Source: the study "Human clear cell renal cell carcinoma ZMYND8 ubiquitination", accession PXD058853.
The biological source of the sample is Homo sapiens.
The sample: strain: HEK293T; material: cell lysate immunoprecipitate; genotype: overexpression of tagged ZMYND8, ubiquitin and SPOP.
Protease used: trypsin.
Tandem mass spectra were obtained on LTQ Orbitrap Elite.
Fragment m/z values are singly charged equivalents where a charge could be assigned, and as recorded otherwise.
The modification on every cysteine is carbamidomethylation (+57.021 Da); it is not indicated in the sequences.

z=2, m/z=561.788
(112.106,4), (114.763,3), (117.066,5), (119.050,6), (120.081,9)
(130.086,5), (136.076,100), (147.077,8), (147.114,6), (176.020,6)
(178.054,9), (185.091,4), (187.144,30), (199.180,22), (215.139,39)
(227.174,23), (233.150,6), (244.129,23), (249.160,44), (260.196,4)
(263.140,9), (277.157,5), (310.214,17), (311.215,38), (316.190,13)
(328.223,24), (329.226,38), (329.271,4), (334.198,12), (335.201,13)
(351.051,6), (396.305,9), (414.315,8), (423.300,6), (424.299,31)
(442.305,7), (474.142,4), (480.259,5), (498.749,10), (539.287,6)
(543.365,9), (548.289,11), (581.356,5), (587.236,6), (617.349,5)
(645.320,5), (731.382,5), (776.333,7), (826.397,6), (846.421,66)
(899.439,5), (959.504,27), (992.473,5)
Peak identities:
m/z 147.114: y1
m/z 260.196: y2
m/z 617.349: y5
m/z 731.382: y6
m/z 846.421: y7
m/z 959.504: y8
m/z 480.259: y8++
m/z 277.157: b2
m/z 130.086: y1-NH3
m/z 249.160: a2
m/z 136.076: imm Y
Best hit: YLDNDELLK (0.99)
Molecular formula: C50H79N11O18 | Calculated monoisotopic mass: 1121.5605 Da | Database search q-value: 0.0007 | From protein: E3 ubiquitin-protein ligase ZNF598 (ZNF598, Q86UK7) | Location: 196-204 | Observed mass: 1121.561 Da | Residues whose order the peaks leave open: D5-L7